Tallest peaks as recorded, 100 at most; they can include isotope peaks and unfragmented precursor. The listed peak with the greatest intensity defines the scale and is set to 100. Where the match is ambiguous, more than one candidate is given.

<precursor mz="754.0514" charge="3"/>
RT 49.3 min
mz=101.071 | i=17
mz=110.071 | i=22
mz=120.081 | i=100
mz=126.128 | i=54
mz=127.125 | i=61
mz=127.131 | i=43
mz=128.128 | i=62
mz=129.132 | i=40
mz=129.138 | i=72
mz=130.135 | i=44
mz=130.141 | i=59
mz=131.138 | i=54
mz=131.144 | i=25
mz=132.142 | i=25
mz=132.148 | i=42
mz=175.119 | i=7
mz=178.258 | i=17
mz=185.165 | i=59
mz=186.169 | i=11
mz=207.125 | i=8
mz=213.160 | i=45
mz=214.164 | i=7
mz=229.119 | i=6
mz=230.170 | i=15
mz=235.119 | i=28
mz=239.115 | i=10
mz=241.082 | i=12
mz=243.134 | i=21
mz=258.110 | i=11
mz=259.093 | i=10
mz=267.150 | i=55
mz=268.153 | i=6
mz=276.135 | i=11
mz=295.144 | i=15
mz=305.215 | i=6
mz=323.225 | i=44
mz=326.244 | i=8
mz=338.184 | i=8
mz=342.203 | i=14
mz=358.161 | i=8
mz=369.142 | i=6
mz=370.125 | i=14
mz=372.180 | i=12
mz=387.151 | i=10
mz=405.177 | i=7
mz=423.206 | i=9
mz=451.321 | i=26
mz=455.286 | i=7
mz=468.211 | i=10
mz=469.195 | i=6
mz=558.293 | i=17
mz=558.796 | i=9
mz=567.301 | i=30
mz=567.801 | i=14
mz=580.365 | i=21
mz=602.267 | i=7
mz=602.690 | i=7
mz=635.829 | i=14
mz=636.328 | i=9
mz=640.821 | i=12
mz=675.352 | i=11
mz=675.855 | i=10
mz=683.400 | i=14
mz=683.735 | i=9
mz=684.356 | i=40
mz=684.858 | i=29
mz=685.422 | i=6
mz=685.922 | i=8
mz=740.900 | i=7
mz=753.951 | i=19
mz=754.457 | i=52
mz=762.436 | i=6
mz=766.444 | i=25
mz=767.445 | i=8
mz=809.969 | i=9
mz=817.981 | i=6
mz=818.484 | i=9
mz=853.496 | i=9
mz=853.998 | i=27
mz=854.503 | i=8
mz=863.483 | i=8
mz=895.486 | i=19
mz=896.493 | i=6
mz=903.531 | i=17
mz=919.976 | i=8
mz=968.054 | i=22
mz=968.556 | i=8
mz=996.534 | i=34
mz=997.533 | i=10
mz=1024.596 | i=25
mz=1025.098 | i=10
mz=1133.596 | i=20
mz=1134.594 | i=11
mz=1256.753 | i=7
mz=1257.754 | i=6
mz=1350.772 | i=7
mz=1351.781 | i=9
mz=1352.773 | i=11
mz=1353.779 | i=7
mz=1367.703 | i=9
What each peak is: 451.321 (y(1) +K(+304.21)); 580.365 (y(2) +E); 766.444 (y(3) +W); 895.486 (y(4) +E); 996.534 (y(5) +T); 1133.596 (y(6) +H); 567.301 (y(6)(2+)); 635.829 (y(7)(2+) +H); 1367.703 (y(8) +P); 684.356 (y(8)(2+)); 740.900 (y(9)(2+) +I); 295.144 (b(2) +FF); 423.206 (b(3) +Q); 558.293 (y(6)-18(2+)); 675.352 (y(8)-18(2+)); 267.150 (a(2)); 342.203 (internal-EVI); 358.161 (internal-EEV); 369.142 (internal-QEE-18); 372.180 (internal-PHH); 387.151 (internal-QEE); 405.177 (internal-FQE); 602.267 (internal-PHHTE); 101.071 (imm Q); 110.071 (imm H); 120.081 (imm F); 305.215 (intact tag); 126.128 (tag reporter); 127.125 (tag reporter); 127.131 (tag reporter); 128.128 (tag reporter); 129.132 (tag reporter); 129.138 (tag reporter); 130.135 (tag reporter); 130.141 (tag reporter); 131.138 (tag reporter); 131.144 (tag reporter); 132.142 (tag reporter); 132.148 (tag reporter); 268.153 (a(2)+i); 558.796 (y(6)-18(2+)+i); 567.801 (y(6)(2+)+i); 636.328 (y(7)(2+)+i); 675.855 (y(8)-18(2+)+i); 684.858 (y(8)(2+)+i); 767.445 (y(3)+i); 896.493 (y(4)+i); 997.533 (y(5)+i); 1134.594 (y(6)+i)
Proposed peptide: FFQEEVIPHHTEWEK(+304.21)
Chance of being right: 99%
Modifications: a TMTpro tag on K15 | Error: +1.7 ppm | Cleavages seen: 11 of 14 | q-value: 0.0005 | Species: Mus musculus

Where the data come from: The sample under study is from Mus musculus. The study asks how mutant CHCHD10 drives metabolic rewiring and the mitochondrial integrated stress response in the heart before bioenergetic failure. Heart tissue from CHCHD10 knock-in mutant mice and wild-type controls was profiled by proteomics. The sample: material: heart. Enzyme used for proteolysis: trypsin. Instrument = Orbitrap Fusion Lumos; fragmentation = HCD.